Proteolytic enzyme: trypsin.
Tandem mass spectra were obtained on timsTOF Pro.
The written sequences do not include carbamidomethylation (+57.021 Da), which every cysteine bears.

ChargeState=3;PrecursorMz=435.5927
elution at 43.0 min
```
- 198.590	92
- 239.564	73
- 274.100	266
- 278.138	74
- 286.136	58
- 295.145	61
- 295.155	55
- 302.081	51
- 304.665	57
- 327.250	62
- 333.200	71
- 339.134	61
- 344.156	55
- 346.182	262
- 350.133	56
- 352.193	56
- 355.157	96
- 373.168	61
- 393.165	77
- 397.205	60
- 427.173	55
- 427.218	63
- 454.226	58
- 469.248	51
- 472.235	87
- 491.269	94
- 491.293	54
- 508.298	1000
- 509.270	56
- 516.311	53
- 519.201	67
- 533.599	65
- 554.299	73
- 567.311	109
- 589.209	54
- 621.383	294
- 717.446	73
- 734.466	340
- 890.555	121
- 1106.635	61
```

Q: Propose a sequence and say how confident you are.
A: VVSEGVLIPVHR - high

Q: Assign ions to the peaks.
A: b4-H2O at 397.205 | b5-H2O at 454.226 | b5 at 472.235 | y4-NH3 at 491.269 | y4 at 508.298 | y5 at 621.383 | y6-NH3 at 717.446 | y6 at 734.466 | y8 at 890.555 | y10 at 1106.635

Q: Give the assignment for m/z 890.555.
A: The identity of the m/z 890.555 peak is y8: the last 8 residues (GVLIPVHR), charge 1+.

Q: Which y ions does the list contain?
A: y4, y5, y6, y8 and y10.